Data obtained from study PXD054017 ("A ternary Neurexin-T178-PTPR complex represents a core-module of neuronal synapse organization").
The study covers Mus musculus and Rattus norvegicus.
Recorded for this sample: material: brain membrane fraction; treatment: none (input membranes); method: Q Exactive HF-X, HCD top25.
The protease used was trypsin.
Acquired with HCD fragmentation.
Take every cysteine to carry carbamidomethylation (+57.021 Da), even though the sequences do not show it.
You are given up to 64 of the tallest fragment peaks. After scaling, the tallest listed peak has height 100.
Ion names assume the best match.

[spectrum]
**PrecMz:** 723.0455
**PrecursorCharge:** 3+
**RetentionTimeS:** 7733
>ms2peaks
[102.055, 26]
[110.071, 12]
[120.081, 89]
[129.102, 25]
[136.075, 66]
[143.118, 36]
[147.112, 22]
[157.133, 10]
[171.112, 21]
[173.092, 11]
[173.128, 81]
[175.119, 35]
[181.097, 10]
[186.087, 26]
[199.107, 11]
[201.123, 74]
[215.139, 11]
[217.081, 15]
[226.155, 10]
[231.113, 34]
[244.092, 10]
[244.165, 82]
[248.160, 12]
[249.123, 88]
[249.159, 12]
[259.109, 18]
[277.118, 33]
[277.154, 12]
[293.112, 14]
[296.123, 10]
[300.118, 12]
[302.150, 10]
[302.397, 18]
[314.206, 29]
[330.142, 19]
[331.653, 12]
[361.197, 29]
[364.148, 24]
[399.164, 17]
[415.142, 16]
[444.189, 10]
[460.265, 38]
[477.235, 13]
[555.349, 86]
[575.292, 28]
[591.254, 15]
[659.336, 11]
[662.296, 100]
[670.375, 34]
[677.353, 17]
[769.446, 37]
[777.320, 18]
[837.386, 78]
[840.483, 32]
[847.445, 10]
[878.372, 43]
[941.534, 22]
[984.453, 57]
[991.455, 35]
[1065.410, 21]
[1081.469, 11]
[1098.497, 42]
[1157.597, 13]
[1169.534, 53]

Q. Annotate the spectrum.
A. y1 at 147.112; y2 at 244.165; y5 at 555.349; y6 at 670.375; y7 at 769.446; y8 at 840.483; y9 at 941.534; y11 at 1157.597; b2 at 201.123; b3 at 314.206; b6 at 677.353; b8 at 847.445; y1-H2O at 129.102; y2-H2O at 226.155; b6-H2O at 659.336; a2 at 173.128; int YEA at 364.148; int LYEA at 477.235; imm. E at 102.055; imm. Y at 136.075

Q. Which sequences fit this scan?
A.
  SLLYEAIGYSETAVDPTLPK - 0.99
Probable co-eluting peptide: GLFDEEMNEILTDPSDDTK, charge 3, m/z 723.66; its peaks: b2 at 171.112; y2 at 248.160; y6 at 662.296; y7 at 777.320; y8 at 878.372; y9 at 991.455; b9 at 1065.410